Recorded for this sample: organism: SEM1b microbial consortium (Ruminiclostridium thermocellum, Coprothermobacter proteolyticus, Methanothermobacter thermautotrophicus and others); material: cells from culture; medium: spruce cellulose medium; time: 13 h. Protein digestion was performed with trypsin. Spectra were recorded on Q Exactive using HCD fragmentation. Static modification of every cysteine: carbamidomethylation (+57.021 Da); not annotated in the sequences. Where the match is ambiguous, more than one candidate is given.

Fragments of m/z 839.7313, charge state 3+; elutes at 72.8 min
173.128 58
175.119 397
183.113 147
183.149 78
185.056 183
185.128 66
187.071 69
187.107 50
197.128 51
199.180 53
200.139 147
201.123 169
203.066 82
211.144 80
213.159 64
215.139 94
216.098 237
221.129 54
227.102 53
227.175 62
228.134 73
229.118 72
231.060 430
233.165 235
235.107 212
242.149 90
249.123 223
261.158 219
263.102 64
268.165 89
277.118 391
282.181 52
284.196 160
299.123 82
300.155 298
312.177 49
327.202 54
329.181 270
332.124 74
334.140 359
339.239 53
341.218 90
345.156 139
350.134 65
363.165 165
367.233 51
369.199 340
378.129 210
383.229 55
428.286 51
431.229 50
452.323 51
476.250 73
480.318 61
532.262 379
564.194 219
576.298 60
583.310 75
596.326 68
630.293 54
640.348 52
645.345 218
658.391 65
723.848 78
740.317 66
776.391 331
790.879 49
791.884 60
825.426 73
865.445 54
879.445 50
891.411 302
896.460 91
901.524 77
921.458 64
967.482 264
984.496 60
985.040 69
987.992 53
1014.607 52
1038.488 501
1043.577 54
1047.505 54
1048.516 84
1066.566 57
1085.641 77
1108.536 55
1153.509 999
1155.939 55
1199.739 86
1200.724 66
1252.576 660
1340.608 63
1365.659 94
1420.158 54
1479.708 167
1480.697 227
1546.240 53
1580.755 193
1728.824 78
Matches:
  DDFEGILFTNLVDFDMLYGHR, 0.99
Mods: none; Chemical formula: C115H165N27O35S; Mass error: +1.5 ppm; Intensity explained: 64%; From protein: Phosphopentomutase (deoB, A3DD83); Organism: Acetivibrio thermocellus; Observed mass: 2516.172 Da
Peak labels:
* 175.119 = y1
* 187.071 = EG internal
* 199.180 = IL-CO internal
* 200.139 = NL-CO internal
* 203.066 = a2
* 213.159 = LV internal
* 216.098 = TN internal
* 221.129 = FT-CO internal
* 227.175 = IL internal
* 228.134 = NL internal
* 231.060 = b2
* 233.165 = LF-CO internal
* 235.107 = DF-CO internal
* 249.123 = FT internal
* 261.158 = LF internal
* 263.102 = DF internal
* 277.118 = FE internal
* 284.196 = GIL internal
* 300.155 = EGI internal
* 312.177 = y2
* 327.202 = NLV internal
* 329.181 = TNL internal
* 334.140 = FEG internal
* 345.156 = FTN-H2O internal
* 350.134 = a3
* 363.165 = FTN internal
* 369.199 = y3
* 378.129 = b3
* 476.250 = LFTN internal
* 532.262 = y4
* 564.194 = b5
* 645.345 = y5
* 776.391 = y6
* 790.879 = y13++
* 891.411 = y7
* 1153.509 = y9
* 1252.576 = y10
* 1365.659 = y11
* 1479.708 = b13
* 1580.755 = y13